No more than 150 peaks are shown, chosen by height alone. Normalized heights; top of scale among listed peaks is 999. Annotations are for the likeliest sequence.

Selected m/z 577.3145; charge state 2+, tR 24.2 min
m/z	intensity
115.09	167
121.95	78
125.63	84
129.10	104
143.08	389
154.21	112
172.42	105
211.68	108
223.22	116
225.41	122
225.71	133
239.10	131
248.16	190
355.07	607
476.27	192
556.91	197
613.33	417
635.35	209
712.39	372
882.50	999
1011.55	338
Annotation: 115.09 (a2), 129.10 (y1-H2O), 143.08 (b2), 248.16 (y2), 476.27 (y4), 613.33 (y5), 712.39 (y6), 882.50 (y8), 1011.55 (y9)
Peptide: AAEGLVHVETK
Confidence in the match: secure
Modified residues: none
Mass error: +0.5 ppm
Share of listed intensity explained: 61%
Bond coverage: 6 of 10
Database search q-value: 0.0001
Source protein: Elongation factor Ts (tsf, P64054)
Location: 57-67
Neutral mass: 1152.614 Da
Cleavage: one end was not made by the enzyme
Order not fixed by the main ion series: G4-L5, V8-E9, T10-K11

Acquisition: Derived from Staphylococcus aureus. Protease for the digest: trypsin. Acquisition was done on Orbitrap Fusion Lumos.